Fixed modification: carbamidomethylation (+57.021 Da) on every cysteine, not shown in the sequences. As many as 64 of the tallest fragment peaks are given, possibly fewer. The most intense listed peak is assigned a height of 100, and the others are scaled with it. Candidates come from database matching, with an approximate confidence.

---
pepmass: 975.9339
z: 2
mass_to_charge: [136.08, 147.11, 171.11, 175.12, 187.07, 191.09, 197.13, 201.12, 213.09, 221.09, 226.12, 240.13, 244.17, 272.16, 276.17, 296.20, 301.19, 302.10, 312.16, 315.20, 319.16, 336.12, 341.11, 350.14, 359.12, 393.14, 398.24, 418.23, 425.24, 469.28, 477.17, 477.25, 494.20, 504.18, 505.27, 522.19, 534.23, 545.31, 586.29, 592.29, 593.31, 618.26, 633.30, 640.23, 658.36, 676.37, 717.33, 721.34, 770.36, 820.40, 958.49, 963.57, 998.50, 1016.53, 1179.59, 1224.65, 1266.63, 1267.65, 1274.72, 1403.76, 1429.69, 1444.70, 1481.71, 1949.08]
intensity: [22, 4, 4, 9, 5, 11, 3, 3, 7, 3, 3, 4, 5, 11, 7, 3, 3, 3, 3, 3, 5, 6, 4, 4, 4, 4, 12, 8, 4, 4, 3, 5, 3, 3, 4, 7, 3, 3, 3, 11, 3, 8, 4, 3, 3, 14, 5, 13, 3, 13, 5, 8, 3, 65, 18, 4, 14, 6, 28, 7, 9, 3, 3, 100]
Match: YGDGEYSYPVVESSVGDK
ID confidence: secure, 99%
Elemental formula: C86H123N19O33; Monoisotopic mass: 1949.8531 Da; Error: +0.1 ppm; Backbone bonds with an ion: 13 of 17; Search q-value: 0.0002; Source protein: Citrate synthase (gltA2, A0ABY3Z882); Observed mass: 1949.853 Da
Fragment ions: Imm-Y = 136.08, y1 = 147.11, b2 = 221.09, internal PVV = 296.20, internal DGE = 302.10, y3 = 319.16, b3 = 336.12, internal GEY = 350.14, internal GDGE = 359.12, b4 = 393.14, y4 = 418.23, internal PVVE = 425.24, a5 = 494.20, b5-H2O = 504.18, y5 = 505.27, b5 = 522.19, y7 = 721.34, y8 = 820.40, y10 = 1016.53, y11 = 1179.59, y12 = 1266.63, y13 = 1429.69

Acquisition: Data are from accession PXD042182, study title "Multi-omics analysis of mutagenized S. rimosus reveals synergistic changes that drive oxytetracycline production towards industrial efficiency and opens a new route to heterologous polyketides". Origin (species): Streptomyces rimosus subsp. rimosus. The sample: material: cells. Proteolysis: trypsin. Recorded on Q Exactive HF. The peak lists were processed by MaxQuant, which moves fragments of known charge to their 1+ m/z.